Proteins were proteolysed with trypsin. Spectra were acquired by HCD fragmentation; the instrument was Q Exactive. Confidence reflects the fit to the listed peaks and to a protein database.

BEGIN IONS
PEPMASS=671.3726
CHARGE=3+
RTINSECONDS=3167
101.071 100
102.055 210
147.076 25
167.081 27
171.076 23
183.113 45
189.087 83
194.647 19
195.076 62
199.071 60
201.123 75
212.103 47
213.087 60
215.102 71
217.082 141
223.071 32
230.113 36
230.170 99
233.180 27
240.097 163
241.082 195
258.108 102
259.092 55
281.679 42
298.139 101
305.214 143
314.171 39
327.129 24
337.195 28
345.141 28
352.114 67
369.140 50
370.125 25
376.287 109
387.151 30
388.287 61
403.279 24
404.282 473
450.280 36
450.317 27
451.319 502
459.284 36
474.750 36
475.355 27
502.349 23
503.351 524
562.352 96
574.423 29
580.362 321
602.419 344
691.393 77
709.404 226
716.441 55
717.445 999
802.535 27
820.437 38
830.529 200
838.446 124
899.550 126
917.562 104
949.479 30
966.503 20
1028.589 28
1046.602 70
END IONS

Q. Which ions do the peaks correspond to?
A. 101.071: imm Q, 102.055: imm E, 183.113: internal LS-18, 189.087: internal SE-28, 199.071: internal SE-18, 201.123: internal LS, 215.102: internal VD, 217.082: internal SE, 230.113: internal EQ-28, 240.097: internal EQ-18, 241.082: internal EE-18, 258.108: internal EQ, 259.092: internal EE, 281.679: y2-18(2+), 305.214: tag ion, 314.171: internal VVD, 327.129: internal SEQ-18, 345.141: internal SEQ, 369.140: internal EQE-18, 376.287: a1, 387.151: internal EQE, 404.282: b1, 451.319: y1, 474.750: y5-18(2+), 475.355: a2, 503.351: b2, 562.352: y2-18, 574.423: a3, 580.362: y2, 602.419: b3, 691.393: y3-18, 709.404: y3, 717.445: b4, 802.535: a5, 820.437: y4-18, 830.529: b5, 838.446: y4, 899.550: b6-18, 917.562: b6, 949.479: y5-17, 966.503: y5, 1028.589: b7-18, 1046.602: b7

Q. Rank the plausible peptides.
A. [+304.2071]-VVVDLSEQEEEK[+304.2071] (prob. 0.99)

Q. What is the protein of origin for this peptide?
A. tRNA (guanine(26)-N(2))-dimethyltransferase (TRMT1, Q9NXH9), residues 115 to 126.

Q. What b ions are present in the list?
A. b1, b2, b3, b4, b5, b6 and b7.

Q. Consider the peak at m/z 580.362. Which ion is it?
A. m/z 580.362, ion y2, the last 2 residues (EK), charge 1+.